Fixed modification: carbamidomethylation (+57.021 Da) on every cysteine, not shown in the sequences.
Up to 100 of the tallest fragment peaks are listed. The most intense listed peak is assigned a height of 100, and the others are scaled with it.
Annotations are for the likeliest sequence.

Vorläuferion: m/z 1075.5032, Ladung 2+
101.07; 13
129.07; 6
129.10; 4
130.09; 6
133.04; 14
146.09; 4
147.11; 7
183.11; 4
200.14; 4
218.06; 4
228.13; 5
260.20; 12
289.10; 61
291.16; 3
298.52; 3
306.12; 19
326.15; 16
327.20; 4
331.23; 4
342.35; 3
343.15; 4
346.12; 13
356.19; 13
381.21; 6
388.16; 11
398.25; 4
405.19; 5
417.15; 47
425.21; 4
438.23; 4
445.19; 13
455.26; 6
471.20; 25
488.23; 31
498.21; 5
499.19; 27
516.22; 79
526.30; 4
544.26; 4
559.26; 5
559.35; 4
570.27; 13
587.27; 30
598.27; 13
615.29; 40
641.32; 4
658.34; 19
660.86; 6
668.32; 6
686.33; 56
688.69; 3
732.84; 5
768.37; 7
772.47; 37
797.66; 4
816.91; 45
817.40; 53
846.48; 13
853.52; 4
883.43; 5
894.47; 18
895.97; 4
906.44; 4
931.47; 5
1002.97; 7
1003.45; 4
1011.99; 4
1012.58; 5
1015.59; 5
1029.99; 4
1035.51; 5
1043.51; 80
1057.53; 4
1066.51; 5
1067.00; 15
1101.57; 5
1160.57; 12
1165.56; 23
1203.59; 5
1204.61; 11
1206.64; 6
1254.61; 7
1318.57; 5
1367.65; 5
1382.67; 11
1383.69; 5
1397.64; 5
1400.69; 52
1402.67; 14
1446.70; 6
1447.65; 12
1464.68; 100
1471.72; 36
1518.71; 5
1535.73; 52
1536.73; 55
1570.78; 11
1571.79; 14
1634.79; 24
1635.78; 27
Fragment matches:
147.11	y1+
260.20	y2+
331.23	y3+
559.35	y5+
772.47	y7+
1165.56	y10+
1367.65	y12+
1464.68	y13+
732.84	y13++
1535.73	y14+
768.37	y14++
1634.79	y15+
931.47	y17++
129.07	b2+
289.10	b3+
417.15	b4+
516.22	b5+
615.29	b6+
686.33	b7+
129.10	y1-H2O+
130.09	y1-NH3+
1101.57	y10-CH4SO+
1400.69	y13-CH4SO+
1446.70	y13-H2O+
1447.65	y13-NH3+
1471.72	y14-CH4SO+
1518.71	y14-NH3+
1002.97	y18-NH3++
498.21	b5-H2O+
499.19	b5-NH3+
598.27	b6-NH3+
668.32	b7-H2O+
101.07	a2+
658.34	a7+
1043.51	prec-CH4SO++
1066.51	prec-H2O++
1067.00	prec-NH3++
200.14	internal QV-CO
218.06	internal GC
228.13	internal QV
327.20	internal QVV
346.12	internal GCQ
388.16	internal CQV
445.19	internal GCQV
133.04	C(cam) immonium
1536.73	y14+ 13C
1635.78	y15+ 13C
Top candidate: AGCQVVAPSDM[Oxidation]MDGRVEAIK
Conf.: 55%
Alternative assignments: AGCQVVAPSDMM[Oxidation]DGRVEAIK [45%]
The site of the modification is ambiguous.
Protein match: Delta-aminolevulinic acid dehydratase (ALAD, P13716) | Residues: 160-179 | Protein's organism: Homo sapiens

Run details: The sample originates from Homo sapiens. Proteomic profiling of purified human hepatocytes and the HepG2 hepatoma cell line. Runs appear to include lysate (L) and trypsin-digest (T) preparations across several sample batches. Recorded for this sample: method: Q Exactive, LC-MS/MS. The protein sample was treated with trypsin for digestion. Ions fragmented via HCD.